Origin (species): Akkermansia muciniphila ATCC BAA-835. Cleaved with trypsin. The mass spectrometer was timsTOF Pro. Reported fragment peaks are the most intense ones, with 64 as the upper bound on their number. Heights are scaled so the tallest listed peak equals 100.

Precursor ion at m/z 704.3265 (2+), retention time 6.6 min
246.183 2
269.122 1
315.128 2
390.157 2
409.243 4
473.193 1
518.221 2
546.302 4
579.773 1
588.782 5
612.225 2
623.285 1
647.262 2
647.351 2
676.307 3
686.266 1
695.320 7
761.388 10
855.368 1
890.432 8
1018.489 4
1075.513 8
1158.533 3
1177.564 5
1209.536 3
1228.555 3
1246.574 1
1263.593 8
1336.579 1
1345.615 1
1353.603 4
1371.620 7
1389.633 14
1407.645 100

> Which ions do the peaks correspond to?
1407.645 is prec, 761.388 is y7, 1075.513 is y10, 890.432 is y8, 1263.593 is y12, 695.320 is prec-H2O^2, 588.782 is y11^2, 409.243 is y3, 1018.489 is y9, 546.302 is y4, 1158.533 is y11-H2O, 647.351 is y5, 315.128 is b4-H2O, 390.157 is b5, 518.221 is b6, 246.183 is y2, 647.262 is b7, 1246.574 is y12-NH3, 579.773 is y11-H2O^2, 686.266 is b8-H2O, 623.285 is y12-H2O^2

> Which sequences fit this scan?
GSSTGQEGGTHYVK (confidence 99%)